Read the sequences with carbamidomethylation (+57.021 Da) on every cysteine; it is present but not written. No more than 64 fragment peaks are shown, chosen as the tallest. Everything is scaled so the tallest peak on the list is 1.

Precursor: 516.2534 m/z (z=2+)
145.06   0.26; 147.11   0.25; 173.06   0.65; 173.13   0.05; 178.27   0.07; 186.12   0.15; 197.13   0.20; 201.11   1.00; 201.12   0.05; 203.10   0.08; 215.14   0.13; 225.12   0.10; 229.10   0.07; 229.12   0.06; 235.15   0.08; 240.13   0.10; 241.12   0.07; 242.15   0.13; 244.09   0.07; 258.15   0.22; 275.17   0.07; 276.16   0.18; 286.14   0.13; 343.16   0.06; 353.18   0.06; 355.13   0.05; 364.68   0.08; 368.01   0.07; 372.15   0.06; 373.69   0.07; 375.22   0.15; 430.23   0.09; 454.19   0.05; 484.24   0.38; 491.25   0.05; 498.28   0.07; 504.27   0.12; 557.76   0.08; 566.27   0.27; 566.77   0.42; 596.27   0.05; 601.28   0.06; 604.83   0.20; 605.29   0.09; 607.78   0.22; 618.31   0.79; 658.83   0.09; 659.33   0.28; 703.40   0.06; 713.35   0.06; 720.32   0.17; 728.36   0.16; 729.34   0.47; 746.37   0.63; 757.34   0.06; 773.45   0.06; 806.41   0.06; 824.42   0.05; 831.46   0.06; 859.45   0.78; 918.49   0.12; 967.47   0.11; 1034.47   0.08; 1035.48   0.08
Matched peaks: a1 = 145.06 | y1 = 147.11 | b1 = 173.06 | int. EV-CO = 201.12 | int. EV = 229.12 | int. LQ = 242.15 | int. NE = 244.09 | a2 = 258.15 | y2 = 276.16 | b2 = 286.14 | int. NEV = 343.16 | y6-H2O 2+ = 364.68 | int. QNE = 372.15 | y6 2+ = 373.69 | y3 = 375.22 | y7 2+ = 430.23 | y4 = 504.27 | y5-NH3 = 601.28 | y5 = 618.31 | y6-H2O = 728.36 | y6-NH3 = 729.34 | y6 = 746.37 | y7 = 859.45
Best candidate: [+43.0058]-ELQNEVEK (0.90)
PTMs: carbamylation on the N-terminus; Formula: C42H70N12O18; Precursor error: -0.8 ppm; Intensity explained: 50%; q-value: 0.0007; Measured neutral mass: 1030.492 Da

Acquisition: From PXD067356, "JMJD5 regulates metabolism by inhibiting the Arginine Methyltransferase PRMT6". Organisms in this study: Homo sapiens and Mus musculus. Experimental condition: genotype: JMJD5 catalytically dead mutant. For digestion, trypsin was used. The spectra come from Orbitrap Fusion Lumos, and fragmentation was by HCD.